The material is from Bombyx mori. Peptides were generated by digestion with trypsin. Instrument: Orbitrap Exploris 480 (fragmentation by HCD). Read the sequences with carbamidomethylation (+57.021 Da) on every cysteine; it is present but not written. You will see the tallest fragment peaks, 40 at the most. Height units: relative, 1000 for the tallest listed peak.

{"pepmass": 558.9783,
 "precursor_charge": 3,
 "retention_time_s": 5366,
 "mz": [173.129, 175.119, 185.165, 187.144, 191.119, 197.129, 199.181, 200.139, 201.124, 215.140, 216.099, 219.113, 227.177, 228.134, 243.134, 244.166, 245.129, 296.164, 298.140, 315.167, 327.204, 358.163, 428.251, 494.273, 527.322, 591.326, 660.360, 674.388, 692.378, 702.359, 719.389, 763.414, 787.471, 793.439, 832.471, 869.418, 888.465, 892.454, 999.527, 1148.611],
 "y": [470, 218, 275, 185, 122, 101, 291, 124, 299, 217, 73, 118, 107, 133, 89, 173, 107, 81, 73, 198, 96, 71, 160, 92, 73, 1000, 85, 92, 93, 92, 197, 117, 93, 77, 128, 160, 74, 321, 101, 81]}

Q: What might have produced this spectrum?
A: TVNLVTSQLQPTFAR
Estimated confidence: confident
Competing matches: none close

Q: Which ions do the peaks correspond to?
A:
a2+	173.129
y1+	175.119
internal-FA-CO	191.119
internal-NL-CO	200.139
b2+	201.124
internal-SQ	216.099
internal-FA	219.113
internal-NL	228.134
y5++	296.164
b3-NH3+	298.140
b3+	315.167
internal-VNL	327.204
b4+	428.251
y4+	494.273
b5+	527.322
y5+	591.326
y6-NH3+	702.359
y6+	719.389
y7+	832.471
y10+	1148.611

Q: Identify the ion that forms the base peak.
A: The peak at m/z 591.326 comes from y5+, that is, the last 5 residues (PTFAR), charge 1+.

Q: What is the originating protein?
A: Aminopeptidase (apn2, O76151), residues 156 to 170; it is shared, with other genes numbering 1.

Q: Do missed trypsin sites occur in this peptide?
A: There are none.